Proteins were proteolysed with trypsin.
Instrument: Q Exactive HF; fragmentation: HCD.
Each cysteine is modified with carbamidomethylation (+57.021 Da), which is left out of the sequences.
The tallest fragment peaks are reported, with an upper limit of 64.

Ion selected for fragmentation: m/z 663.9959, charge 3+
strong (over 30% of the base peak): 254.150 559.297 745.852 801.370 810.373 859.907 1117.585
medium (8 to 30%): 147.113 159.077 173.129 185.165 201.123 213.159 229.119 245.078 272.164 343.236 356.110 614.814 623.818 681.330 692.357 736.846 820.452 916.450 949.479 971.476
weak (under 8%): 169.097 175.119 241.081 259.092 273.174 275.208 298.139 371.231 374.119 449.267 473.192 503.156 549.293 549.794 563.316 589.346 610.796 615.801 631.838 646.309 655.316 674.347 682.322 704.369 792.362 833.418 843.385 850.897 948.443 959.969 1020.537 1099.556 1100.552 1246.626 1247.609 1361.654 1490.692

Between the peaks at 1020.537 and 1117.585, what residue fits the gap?
Delta = 97.048; match: proline (P) (residue mass 97.053).

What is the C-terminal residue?
Lysine, symbol K.

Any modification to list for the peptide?
None.

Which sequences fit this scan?
ASLVEEDEPAEKENSSKK
Reliability: confident
Alternatives: -

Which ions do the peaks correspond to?
y1: 147.113
b2: 159.077
int. PA: 169.097
int. SL-CO: 173.129
int. LV-CO: 185.165
int. SL: 201.123
int. LV: 213.159
int. VE: 229.119
int. EE-H2O: 241.081
int. ED: 245.078
b3-H2O: 254.150
int. EE: 259.092
y2: 275.208
int. EPA: 298.139
a4: 343.236
int. EED-H2O: 356.110
b4: 371.231
int. EED: 374.119
y4: 449.267
y10^2+: 559.297
y5: 563.316
y11-H2O^2+: 614.814
y11^2+: 623.818
y6-H2O: 674.347
y12^2+: 681.330
y6: 692.357
y13-H2O^2+: 736.846
y13^2+: 745.852
y14-H2O^2+: 801.370
y14^2+: 810.373
y7: 820.452
y15-H2O^2+: 850.897
y15^2+: 859.907
y16^2+: 916.450
y17^2+: 959.969
y9: 1020.537
y10-NH3: 1100.552
y10: 1117.585
y11: 1246.626
y12: 1361.654
y13: 1490.692

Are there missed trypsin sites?
The sequence shows 2: after K12 and K17.

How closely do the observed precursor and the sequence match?
Calculation gives m/z 663.9919, hence an error of +6.0 ppm.

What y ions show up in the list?
y1, y2, y4, y5, y6, y7, y9, y10, y11, y12, y13, y14, y15, y16 and y17.